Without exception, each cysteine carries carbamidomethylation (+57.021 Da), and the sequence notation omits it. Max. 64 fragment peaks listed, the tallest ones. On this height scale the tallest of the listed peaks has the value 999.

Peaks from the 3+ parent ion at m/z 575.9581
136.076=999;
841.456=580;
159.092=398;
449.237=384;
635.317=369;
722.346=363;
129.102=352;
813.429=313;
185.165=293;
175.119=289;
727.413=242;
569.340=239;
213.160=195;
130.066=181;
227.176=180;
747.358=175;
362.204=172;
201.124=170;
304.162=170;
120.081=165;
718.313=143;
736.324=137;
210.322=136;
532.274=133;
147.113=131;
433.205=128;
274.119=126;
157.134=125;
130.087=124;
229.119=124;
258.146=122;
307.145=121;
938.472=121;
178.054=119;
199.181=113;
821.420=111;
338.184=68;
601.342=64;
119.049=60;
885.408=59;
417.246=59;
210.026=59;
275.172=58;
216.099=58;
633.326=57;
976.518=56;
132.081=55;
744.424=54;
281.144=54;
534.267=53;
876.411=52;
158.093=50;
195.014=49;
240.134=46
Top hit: ALRLDTGNYSWSSQK (99%)
Elemental formula: C75H116N22O25
Monoisotopic mass: 1724.8482 Da
Matched intensity: 56%
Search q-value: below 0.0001
Measured neutral mass: 1724.852 Da
Fragment ions:
147.113 → y1
275.172 → y2
362.204 → y3
449.237 → y4
635.317 → y5
722.346 → y6
885.408 → y7
569.340 → b5
727.413 → b7
841.456 → b8
129.102 → y1-H2O
130.087 → y1-NH3
258.146 → y2-NH3
157.134 → a2
201.124 → int. LD-CO
216.099 → int. SQ
229.119 → int. LD
274.119 → int. SW
136.076 → Imm-Y
159.092 → Imm-W

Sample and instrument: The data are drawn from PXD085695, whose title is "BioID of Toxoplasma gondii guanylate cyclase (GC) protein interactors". The sample originates from Toxoplasma gondii RH. Conditions of this sample: strain: RH; material: tachyzoites (purified from human foreskin fibroblasts); treatment: biotin 160 µM; time: 18 h; medium: D10 medium on human foreskin fibroblasts; extract: streptavidin pull-down of biotinylated proteins, on-bead trypsin digest. Protease: trypsin. MS/MS acquired on Q Exactive.